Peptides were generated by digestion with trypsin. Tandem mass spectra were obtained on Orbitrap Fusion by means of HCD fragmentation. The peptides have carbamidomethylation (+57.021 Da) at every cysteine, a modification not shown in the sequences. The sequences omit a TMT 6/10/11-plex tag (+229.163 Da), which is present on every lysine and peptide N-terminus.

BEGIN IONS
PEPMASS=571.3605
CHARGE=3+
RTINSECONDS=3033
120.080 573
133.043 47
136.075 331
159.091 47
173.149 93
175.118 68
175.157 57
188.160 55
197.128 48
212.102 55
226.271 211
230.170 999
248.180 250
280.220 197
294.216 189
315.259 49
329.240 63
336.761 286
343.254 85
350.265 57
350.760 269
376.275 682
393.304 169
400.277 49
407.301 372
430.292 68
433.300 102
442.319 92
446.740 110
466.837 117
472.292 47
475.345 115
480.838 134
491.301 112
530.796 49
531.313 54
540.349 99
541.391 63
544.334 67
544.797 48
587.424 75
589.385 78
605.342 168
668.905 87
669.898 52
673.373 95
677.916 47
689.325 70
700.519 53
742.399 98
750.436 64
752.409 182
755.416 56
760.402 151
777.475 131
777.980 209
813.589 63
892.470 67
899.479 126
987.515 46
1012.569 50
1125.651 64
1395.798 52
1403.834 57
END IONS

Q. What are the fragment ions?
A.
230.170	intact tag
376.275	y1
120.080	immonium F
407.301	b3++
350.760	b2++
294.216	b1++
752.409	y4
605.342	y3
480.838	b4++
899.479	y5
491.301	y2
668.905	b7++
587.424	b1
1125.651	y7
813.589	b3
700.519	b2
1012.569	y6

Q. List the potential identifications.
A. KILFFNDK (prob. 0.99)